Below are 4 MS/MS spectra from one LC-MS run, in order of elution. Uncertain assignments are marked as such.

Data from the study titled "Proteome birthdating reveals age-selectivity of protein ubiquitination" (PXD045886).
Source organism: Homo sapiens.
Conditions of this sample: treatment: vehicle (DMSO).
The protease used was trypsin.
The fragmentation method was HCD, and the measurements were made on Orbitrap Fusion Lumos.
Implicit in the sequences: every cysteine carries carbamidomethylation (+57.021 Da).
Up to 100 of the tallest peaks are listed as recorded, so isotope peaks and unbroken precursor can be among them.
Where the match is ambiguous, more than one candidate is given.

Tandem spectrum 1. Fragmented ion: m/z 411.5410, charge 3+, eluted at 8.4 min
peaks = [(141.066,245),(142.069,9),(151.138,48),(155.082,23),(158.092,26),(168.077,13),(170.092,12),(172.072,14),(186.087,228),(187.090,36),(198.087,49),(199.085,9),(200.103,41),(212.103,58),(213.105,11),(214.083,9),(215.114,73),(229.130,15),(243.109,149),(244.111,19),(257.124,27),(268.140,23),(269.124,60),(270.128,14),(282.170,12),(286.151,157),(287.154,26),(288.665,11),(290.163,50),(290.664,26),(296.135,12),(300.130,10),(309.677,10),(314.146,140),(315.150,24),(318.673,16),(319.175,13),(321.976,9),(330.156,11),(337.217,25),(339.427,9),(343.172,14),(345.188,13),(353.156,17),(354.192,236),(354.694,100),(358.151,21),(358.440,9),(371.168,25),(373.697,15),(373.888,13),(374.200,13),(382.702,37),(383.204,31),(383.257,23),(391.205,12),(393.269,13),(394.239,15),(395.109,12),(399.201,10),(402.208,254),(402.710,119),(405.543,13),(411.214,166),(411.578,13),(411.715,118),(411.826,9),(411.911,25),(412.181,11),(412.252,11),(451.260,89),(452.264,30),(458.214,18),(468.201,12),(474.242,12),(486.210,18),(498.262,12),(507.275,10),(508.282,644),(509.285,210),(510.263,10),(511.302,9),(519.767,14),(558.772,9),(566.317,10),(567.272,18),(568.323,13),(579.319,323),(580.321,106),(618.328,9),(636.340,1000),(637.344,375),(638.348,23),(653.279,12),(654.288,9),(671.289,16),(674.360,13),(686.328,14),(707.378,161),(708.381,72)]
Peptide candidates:
1. VGELCAGK(gg)ER (highly likely)
PTMs: a diglycine remnant of ubiquitin on K8
Chemical formula: C49H85N17O18S
Intensity explained: 4%
From protein: Vinculin (VCL, P18206)
Peak identities: 674.360 is y5 | 474.242 is y7^2 | 567.272 is y9^2 | 158.092 is y1-NH3 | 286.151 is y2-H2O | 405.543 is parent-H2O^3 | 287.154 is y2-H2O 13C

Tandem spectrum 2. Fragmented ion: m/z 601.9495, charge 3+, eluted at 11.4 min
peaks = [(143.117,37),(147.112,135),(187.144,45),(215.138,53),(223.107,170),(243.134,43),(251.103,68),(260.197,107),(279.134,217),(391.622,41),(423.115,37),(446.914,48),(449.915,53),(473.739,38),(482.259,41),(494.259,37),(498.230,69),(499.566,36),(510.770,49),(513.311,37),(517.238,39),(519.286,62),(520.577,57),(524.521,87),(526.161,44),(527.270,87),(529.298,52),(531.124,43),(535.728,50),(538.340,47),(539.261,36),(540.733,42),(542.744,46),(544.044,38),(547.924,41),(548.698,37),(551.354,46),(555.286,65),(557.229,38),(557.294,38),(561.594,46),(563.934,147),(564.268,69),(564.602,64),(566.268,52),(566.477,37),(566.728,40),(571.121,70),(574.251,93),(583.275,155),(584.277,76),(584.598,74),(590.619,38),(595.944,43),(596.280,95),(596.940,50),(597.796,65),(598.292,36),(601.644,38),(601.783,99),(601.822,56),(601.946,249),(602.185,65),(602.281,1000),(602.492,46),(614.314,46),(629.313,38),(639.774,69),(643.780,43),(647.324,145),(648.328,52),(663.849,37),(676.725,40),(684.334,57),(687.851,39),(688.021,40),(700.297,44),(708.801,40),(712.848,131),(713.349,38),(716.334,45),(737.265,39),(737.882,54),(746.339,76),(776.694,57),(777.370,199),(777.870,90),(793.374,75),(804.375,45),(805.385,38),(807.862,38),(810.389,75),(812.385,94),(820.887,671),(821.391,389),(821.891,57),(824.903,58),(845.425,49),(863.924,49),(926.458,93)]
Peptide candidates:
1. YSEKEDK(gg)YEEEIK (about even)
2. YSEK(gg)EDKYEEEIK (about even)
From protein: Tropomyosin alpha-4 chain (TPM4, P67936)
Peak identities, taking the likeliest candidate: 147.112 is y1 | 260.197 is y2 | 647.324 is y5 | 810.389 is y6 | 712.848 is y10^2 | 777.370 is y11^2 | 820.887 is y12^2 | 251.103 is b2 | 643.780 is b9^2 | 629.313 is y5-H2O | 223.107 is a2 | 595.944 is parent-H2O^3 | 601.946 is parent^3 | 648.328 is y5 13C | 713.349 is y10^2 13C | 777.870 is y11^2 13C | 821.391 is y12^2 13C | 821.891 is y12^2 13C2

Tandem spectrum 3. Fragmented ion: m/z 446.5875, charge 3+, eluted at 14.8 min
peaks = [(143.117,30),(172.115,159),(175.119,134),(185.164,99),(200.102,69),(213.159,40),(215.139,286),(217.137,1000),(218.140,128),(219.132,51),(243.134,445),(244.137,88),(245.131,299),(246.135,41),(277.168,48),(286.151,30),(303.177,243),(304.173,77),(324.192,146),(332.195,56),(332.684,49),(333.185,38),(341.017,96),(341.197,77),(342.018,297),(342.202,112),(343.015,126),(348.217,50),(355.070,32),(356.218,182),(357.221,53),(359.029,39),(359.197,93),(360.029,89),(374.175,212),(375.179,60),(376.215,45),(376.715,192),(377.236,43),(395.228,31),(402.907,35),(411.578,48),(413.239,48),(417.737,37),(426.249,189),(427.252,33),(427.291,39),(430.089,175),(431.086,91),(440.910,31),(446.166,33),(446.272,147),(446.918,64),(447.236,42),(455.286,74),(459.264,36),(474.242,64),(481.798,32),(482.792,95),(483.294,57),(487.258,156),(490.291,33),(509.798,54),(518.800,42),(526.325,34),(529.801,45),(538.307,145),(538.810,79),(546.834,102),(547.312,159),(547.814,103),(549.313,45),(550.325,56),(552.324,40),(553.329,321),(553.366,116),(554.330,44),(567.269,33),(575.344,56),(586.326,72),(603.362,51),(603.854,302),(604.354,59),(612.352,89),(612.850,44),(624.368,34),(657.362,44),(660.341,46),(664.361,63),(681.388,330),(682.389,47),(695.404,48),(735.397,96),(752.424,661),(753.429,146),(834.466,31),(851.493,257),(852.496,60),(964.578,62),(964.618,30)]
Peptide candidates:
1. (ac)-MKK(gg)LQGAHLR (about even)
2. (ac)-MK(gg)KLQGAHLR (less likely)
3. MK(ac)K(gg)LQGAHLR (less likely)
From protein: Sodium-dependent proline transporter (SLC6A7, Q99884)
Peak identities, taking the likeliest candidate: 175.119 is y1 | 553.329 is y5 | 277.168 is y5^2 | 681.388 is y6 | 341.197 is y6^2 | 518.800 is y8^2 | 657.362 is b4 | 664.361 is y6-NH3 | 332.684 is y6-NH3^2 | 440.910 is parent-NH3^3 | 333.185 is y6-NH3^2 13C | 554.330 is y5 13C | 682.389 is y6 13C

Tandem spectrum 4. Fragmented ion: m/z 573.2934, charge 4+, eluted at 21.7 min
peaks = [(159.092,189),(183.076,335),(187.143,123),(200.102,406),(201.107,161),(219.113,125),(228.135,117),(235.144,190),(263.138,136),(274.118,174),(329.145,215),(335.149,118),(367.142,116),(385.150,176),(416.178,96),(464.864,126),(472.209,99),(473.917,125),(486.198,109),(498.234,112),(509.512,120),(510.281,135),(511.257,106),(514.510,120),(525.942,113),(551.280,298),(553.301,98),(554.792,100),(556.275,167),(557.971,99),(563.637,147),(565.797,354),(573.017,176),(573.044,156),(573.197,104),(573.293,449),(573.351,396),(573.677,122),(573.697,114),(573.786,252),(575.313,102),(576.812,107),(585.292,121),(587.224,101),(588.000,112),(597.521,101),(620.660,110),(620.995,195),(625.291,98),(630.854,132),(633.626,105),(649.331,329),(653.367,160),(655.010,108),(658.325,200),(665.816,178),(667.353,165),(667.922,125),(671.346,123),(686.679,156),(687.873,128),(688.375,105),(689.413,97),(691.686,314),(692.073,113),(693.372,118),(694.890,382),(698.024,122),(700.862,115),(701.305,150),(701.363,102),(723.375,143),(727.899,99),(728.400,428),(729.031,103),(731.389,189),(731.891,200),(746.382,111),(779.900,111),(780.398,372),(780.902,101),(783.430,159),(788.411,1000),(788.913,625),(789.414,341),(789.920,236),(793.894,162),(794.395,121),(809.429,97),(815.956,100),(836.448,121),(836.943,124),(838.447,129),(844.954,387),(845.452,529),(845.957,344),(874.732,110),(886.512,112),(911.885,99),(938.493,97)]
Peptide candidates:
1. AQESWLNSNLQHVVVIHCR (almost certain)
PTMs: only the fixed ones
Chemical formula: C99H156N32O29S
Intensity explained: 41%
From protein: Tensin-3 (TNS3, Q68CZ2)
Peak identities: 335.149 is y2 | 472.209 is y3 | 585.292 is y4 | 783.430 is y6 | 510.281 is y8^2 | 630.854 is y10^2 | 687.873 is y11^2 | 731.389 is y12^2 | 788.411 is y13^2 | 525.942 is y13^3 | 844.954 is y14^2 | 563.637 is y14^3 | 200.102 is b2 | 329.145 is b3 | 416.178 is b4 | 565.797 is y9-NH3^2 | 779.900 is y13-NH3^2 | 836.448 is y14-NH3^2 | 183.076 is b2-NH3 | 573.293 is parent^4 | 159.092 is immonium W | 688.375 is y11^2 13C | 731.891 is y12^2 13C | 788.913 is y13^2 13C | 789.414 is y13^2 13C2 | 789.920 is y13^2 13C3 | 836.943 is y14-NH3^2 13C | 845.452 is y14^2 13C | 845.957 is y14^2 13C2